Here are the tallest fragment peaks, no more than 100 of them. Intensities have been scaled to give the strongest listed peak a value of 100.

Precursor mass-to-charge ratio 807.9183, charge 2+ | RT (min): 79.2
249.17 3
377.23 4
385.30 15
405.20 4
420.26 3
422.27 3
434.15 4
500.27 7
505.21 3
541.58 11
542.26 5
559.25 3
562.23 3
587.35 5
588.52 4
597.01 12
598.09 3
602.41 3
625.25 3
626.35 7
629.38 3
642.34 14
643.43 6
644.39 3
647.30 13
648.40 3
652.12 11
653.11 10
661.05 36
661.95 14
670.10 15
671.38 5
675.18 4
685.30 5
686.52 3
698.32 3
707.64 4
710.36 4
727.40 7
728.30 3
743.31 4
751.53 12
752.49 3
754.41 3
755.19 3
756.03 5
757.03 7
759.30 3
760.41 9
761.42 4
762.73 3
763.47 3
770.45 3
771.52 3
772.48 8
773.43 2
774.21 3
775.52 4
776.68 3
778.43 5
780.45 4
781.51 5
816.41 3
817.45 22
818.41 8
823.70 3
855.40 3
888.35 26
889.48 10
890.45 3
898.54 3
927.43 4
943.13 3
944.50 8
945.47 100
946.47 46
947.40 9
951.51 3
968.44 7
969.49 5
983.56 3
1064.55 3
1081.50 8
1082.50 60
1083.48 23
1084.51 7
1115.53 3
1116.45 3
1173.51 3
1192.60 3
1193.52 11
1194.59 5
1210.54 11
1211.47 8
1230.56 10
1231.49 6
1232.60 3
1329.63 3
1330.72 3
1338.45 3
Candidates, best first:
* LYQQHGAGLFDVTR[Label:13C(6)15N(4)], 99%
Molecular formula: C66[13C]6H109N17[15N]4O21; Precursor mass error: +1.9 ppm; Explained intensity: 69%; Backbone bonds with an ion: 11 of 13; Protein: Tripeptidyl-peptidase 1 (TPP1, O14773); Location: 507-520; Taxon: Homo sapiens; Stretches of unproven order: Y2-Q3, T13-R14
Fragment matches: 945.47 [y9] | 1082.50 [y10] | 946.47 [y9 isotope] | 661.05 [y12-H2O^2] | 888.35 [y8] | 1083.48 [y10 isotope] | 817.45 [y7] | 385.30 [y3] | 670.10 [y12^2 or b5] | 642.34 [a5] | 647.30 [y5] | 751.53 [y13^2] | 597.01 [y11-H2O^2] | 1210.54 [y11] | 1193.52 [y11-NH3] | 1230.56 [b11] | 889.48 [y8 isotope] | 760.41 [y6] | 818.41 [y7 isotope] | 1211.47 [y11 isotope] | 727.40 [b6] | 500.27 [y4] | 968.44 [b9] | 1231.49 [b11 isotope] | 1194.59 [y11-NH3 isotope] | 969.49 [b9 isotope] | 761.42 [y6 isotope] | 927.43 [y9-H2O] | 710.36 [b6-NH3] | 377.23 [a3] | 405.20 [b3] | 728.30 [b6 isotope] | 249.17 [a2] | 1330.72 [b12 isotope] | 1192.60 [y11-H2O] | 1329.63 [b12] | 505.21 [a4] | 1115.53 [b10] | 1064.55 [y10-H2O] | 855.40 [b8] | 629.38 [y5-H2O] | 648.40 [y5 isotope] | 951.51 [b9-NH3] | 1116.45 [b10 isotope]

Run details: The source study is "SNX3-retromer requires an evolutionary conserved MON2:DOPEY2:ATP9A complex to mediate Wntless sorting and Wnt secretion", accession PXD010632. Organism(s): Homo sapiens. enzyme=trypsin. Spectra were recorded on LTQ Orbitrap Velos using CID fragmentation. Fragments were measured at unit resolution, so match them within 0.5 m/z.